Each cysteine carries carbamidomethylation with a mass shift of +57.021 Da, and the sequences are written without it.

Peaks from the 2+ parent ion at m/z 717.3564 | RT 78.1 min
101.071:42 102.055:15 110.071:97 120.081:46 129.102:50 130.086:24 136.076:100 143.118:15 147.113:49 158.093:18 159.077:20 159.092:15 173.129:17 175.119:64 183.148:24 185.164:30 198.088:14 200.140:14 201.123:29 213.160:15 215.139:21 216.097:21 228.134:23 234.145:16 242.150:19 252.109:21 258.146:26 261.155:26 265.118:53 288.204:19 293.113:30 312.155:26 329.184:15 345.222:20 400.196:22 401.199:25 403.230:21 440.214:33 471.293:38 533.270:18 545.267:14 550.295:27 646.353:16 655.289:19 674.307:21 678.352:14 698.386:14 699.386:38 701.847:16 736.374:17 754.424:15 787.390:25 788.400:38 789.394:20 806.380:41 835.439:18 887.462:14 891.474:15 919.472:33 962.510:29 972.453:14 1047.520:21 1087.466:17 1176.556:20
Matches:
1. SAVEQLCLAESAR (prob. 0.99)
Mods: only the fixed ones
Chemical formula: C58H100N18O22S
Calculated mass: 1432.6980 Da
Protein match: Pleckstrin homology domain containing, family A member 5 (Plekha5, E9Q6H8)
Order not fixed by the main ion series: S1-A2, A9-A12
Ions assigned:
175.119: y1 +R
533.270: y5
646.353: y6 +L
806.380: y7 +C
919.472: y8 +L
1047.520: y9 +Q
1176.556: y10 +E
159.077: b2 +SA
258.146: b3 +V
158.093: y1-NH3
101.071: Q immonium
102.055: E immonium

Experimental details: Sample origin: Mus musculus. The sample: genotype: wild type. Cleavage enzyme: trypsin. The measurements used Q Exactive Plus as the mass spectrometer and HCD for fragmentation.